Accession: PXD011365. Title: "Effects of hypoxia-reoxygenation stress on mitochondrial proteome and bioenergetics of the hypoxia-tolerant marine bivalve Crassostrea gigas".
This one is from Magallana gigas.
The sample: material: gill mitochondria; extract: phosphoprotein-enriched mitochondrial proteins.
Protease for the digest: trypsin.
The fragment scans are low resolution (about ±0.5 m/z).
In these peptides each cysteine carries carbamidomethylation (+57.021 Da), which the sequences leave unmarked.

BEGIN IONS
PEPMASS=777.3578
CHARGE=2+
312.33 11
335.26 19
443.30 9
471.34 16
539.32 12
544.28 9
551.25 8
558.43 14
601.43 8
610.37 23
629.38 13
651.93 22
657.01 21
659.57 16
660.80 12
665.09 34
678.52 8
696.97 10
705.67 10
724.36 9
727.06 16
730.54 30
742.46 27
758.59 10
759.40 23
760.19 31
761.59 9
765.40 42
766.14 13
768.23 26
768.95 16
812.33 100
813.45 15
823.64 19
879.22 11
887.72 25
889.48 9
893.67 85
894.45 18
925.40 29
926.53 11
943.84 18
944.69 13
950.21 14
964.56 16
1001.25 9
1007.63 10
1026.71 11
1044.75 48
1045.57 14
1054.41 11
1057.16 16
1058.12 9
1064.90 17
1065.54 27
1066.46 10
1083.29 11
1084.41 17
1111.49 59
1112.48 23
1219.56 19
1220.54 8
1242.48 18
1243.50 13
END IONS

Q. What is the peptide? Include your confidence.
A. TPLMGEIFNTDCR - 0.99

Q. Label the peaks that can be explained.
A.
335.26  y2
551.25  y4
665.09  y5
812.33  y6
925.40  y7
1054.41  y8
1111.49  y9
1242.48  y10
678.52  y11++
727.06  y12++
312.33  b3
443.30  b4
629.38  b6
742.46  b7
889.48  b8
1219.56  b11
724.36  b7-H2O
601.43  a6
768.23  parent-H2O++
813.45  y6 isotope
926.53  y7 isotope
1112.48  y9 isotope
1220.54  b11 isotope
1243.50  y10 isotope

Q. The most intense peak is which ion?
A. The peak at m/z 812.33 is y6: the last 6 residues (FNTDCR), charge 1+.

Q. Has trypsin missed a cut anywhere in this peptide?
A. It has none.

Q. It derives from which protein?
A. Coatomer subunit beta (A0A8W8JHC3), residues 664 to 676; the same sequence is also encoded elsewhere (other genes: 4).